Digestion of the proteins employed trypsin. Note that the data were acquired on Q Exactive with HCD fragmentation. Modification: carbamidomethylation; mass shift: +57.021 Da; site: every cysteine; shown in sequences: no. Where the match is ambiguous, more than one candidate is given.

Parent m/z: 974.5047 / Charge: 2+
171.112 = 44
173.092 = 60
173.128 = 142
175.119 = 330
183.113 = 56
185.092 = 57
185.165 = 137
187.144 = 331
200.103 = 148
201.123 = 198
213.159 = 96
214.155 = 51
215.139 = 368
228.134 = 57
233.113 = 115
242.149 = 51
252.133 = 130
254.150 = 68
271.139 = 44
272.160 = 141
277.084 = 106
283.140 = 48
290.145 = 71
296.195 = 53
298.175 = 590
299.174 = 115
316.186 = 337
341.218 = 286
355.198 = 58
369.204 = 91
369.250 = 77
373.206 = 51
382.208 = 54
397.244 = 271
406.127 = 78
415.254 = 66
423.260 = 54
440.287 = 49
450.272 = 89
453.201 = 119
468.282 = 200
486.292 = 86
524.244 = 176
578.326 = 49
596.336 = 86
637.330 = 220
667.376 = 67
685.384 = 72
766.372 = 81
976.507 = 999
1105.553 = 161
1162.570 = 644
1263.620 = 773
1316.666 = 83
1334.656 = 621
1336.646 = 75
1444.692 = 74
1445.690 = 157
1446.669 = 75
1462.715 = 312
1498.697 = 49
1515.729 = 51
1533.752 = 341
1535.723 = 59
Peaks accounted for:
171.112	VA internal
173.092	AT internal
173.128	TV-CO internal
175.119	y_1
183.113	TV-H2O internal
187.144	a_2
200.103	AQ internal
201.123	TV internal
215.139	b_2
254.150	TVA-H2O internal
271.139	AQA internal
272.160	TVA internal
290.145	y_2
298.175	b_3-H2O
299.174	VAQ internal
316.186	b_3
397.244	b_4-H2O
415.254	b_4
468.282	b_5-H2O
486.292	b_5
524.244	y_4
596.336	b_6-H2O
637.330	y_5
667.376	b_7-H2O
685.384	b_7
766.372	y_6
976.507	y_8
1105.553	y_9
1162.570	y_10
1263.620	y_11
1334.656	y_12
1444.692	y_13-H2O
1445.690	y_13-NH3
1462.715	y_13
1515.729	y_14-H2O
1533.752	y_14
Possible identities:
1) TLTVAQATGEPLELAYDR: 99%
Modified residues: none | Calculated monoisotopic mass: 1946.9949 Da | Backbone bonds with an ion: 14 of 17 | Measured neutral mass: 1946.995 Da